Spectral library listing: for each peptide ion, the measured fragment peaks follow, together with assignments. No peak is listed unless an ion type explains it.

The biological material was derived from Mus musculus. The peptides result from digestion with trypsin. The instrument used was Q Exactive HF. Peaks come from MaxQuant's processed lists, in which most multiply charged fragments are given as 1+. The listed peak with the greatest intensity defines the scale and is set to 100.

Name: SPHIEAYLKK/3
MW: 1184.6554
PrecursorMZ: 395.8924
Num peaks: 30
101.108 2 imm K
102.056 5 imm E
110.072 24 imm H
129.103 100 y1-H2O
130.087 15 y1-NH3
136.076 72 imm Y
147.113 25 y1
157.098 12 a2
185.093 17 b2
194.650 2 y3²⁺
275.208 19 y2
304.141 11 b3-H2O
322.152 9 b3
362.183 6 internal HIE-H2O
380.193 5 internal HIE
388.293 19 y3
435.236 4 b4
451.231 9 internal HIEA
477.246 1 internal PHIE
546.269 3 b5-H2O
548.281 2 internal PHIEA
551.356 12 y4
564.279 6 b5
617.305 3 b6-H2O
622.393 7 y5
635.316 6 b6
751.435 5 y6
864.521 3 y7
1001.579 9 y8
1098.630 5 y9
Confidence in the match: 0.99

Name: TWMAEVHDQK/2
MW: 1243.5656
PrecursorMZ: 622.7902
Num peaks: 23
101.072 12 imm Q
102.055 2 imm E
104.053 6 imm M
110.072 14 imm H
129.103 53 y1-H2O
130.087 8 y1-NH3
147.113 13 y1
159.092 9 imm W
201.087 1 internal AE
253.093 5 internal HD
257.161 5 y2-H2O
258.145 16 y2-NH3
260.140 100 a2
275.172 9 y2
288.135 80 b2
390.198 7 y3
419.175 2 b3
481.206 2 internal EVHD
527.258 16 y4
626.326 7 y5
755.371 7 y6
826.406 24 y7
957.448 42 y8
Confidence in the match: 0.99

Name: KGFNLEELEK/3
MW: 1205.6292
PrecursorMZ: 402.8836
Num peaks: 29
102.056 88 imm E
120.081 58 imm F
129.103 89 y1-H2O
130.087 49 y1-NH3
147.113 93 y1
158.093 5 b3-H2O²⁺
169.098 3 b2-NH3
186.125 5 b2
215.140 46 internal LE-CO
225.124 9 internal LE-H2O
228.135 3 internal NL
241.083 4 internal EE-H2O
243.135 17 internal LE
258.146 54 y2-H2O
259.093 12 internal EE
276.156 36 y2
333.193 16 b3
354.168 13 internal LEE-H2O
372.178 11 internal LEE
389.241 37 y3
430.210 100 b4-NH3
447.237 50 b4
500.273 32 y4-H2O
518.284 52 y4
532.327 13 a5
543.294 24 b5-NH3
560.322 42 b5
629.316 31 y5-H2O
647.327 34 y5
Confidence in the match: 0.99

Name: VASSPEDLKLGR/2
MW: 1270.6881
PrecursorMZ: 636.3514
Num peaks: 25
102.056 6 imm E
143.118 56 a2
158.093 1 y1-NH3
171.113 75 b2
175.119 13 y1
232.141 14 y2
240.135 18 b3-H2O
258.145 16 b3
299.208 19 internal KLG
327.167 20 b4-H2O
342.130 31 internal PED
345.225 13 y3
429.162 2 internal SPED
455.262 9 y8-H2O²⁺
473.320 10 y4
542.294 2 y10-H2O²⁺
583.309 1 internal PEDLK
586.404 16 y5
701.432 12 y6
830.474 7 y7
927.528 100 y8
1014.560 24 y9
1101.592 45 y10
1172.629 12 y11
1271.701 43 p
Confidence in the match: 0.99

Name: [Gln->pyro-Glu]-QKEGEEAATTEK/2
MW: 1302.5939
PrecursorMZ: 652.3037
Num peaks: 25
101.072 3 imm Q
102.056 11 imm E
129.103 100 y1-H2O
130.087 21 y1-NH3
147.113 39 y1
222.124 19 b2-H2O
223.108 1 b2-NH3
240.135 45 b2
258.146 5 y2-H2O
276.156 6 y2
351.167 16 b3-H2O
369.178 18 b3
377.203 6 y3
478.251 13 y4
527.245 2 a5
549.289 11 y5
555.243 4 b5
620.326 15 y6
643.300 3 p-H2O²⁺
731.359 2 y7-H2O
749.368 9 y7
878.411 2 y8
935.432 18 y9
1064.474 8 y10
1303.604 35 p
Confidence in the match: 0.99

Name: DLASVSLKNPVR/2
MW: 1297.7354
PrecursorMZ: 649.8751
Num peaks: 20
158.093 8 y1-NH3
175.120 57 y1
187.108 33 internal SV
201.124 100 a2
229.119 83 b2
258.146 9 internal ASV
300.156 30 b3
369.178 47 b4-H2O
371.241 25 y3
387.189 32 b4
468.246 14 b5-H2O
485.284 39 y4
500.302 45 y9²⁺
535.821 38 y10²⁺
613.381 24 y5
726.465 9 y6
813.497 83 y7
912.565 24 y8
999.596 38 y9
1070.633 11 y10
Confidence in the match: 0.99